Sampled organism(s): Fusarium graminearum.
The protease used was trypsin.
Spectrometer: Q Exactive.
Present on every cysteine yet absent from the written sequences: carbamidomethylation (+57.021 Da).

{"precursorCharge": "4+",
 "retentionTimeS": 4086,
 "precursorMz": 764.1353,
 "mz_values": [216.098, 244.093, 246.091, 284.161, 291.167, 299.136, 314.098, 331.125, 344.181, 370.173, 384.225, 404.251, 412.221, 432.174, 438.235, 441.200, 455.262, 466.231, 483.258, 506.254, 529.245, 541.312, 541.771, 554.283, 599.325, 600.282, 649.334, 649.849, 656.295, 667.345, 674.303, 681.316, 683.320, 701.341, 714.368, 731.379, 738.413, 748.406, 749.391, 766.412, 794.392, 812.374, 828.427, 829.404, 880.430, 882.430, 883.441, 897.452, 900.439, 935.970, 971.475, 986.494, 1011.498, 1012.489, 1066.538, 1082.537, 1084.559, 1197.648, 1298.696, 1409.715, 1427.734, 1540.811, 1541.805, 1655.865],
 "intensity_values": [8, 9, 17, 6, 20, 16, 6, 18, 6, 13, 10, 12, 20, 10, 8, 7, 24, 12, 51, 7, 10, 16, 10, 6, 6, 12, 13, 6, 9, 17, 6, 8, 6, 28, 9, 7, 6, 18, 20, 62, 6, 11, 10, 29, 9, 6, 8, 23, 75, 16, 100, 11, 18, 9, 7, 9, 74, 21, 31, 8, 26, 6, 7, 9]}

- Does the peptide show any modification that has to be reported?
  No, there is none to report.

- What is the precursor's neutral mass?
  3052.512 Da = 4 × (m/z − 1.00728).

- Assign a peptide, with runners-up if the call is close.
  APSNLPSVMNATSQDIETLLAAQCHLGSK - 0.85; other - 0.15

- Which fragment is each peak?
  216.098	internal-SQ
244.093	internal-QD
246.091	internal-MN
284.161	internal-PSV
291.167	y3
299.136	internal-PSN
331.125	internal-SQD
344.181	internal-IET
370.173	b4
384.225	internal-LAAQ
404.251	y4
412.221	internal-PSNL
432.174	internal-TSQD
455.262	a5
466.231	b5-NH3
483.258	b5
529.245	internal-PSVMN
541.312	y5
599.325	y11++
600.282	internal-PSVMNA
649.334	b7-H2O
649.849	y12++
667.345	b7
701.341	y6
714.368	y13++
738.413	a8
748.406	b8-H2O
749.391	b8-NH3
766.412	b8
812.374	y7-NH3
828.427	y15++
829.404	y7
880.430	b9-NH3
882.430	y8-H2O
897.452	b9
900.439	y8
935.970	y17++
971.475	y9
986.494	y18++
1011.498	b10
1066.538	y10-H2O
1082.537	b11
1084.559	y10
1197.648	y11
1298.696	y12
1409.715	y13-H2O
1427.734	y13
1540.811	y14
1541.805	y14 13C

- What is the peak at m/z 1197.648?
  That peak, m/z 1197.648, is y11: the last 11 residues (LLAAQCHLGSK), charge 1+.

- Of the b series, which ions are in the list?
  b4, b5, b7, b8, b9, b10 and b11.

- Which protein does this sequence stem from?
  Small ribosomal subunit protein uS2 (RPS0, A0A2H3HG08, Gibberella zeae), residues 2 to 30.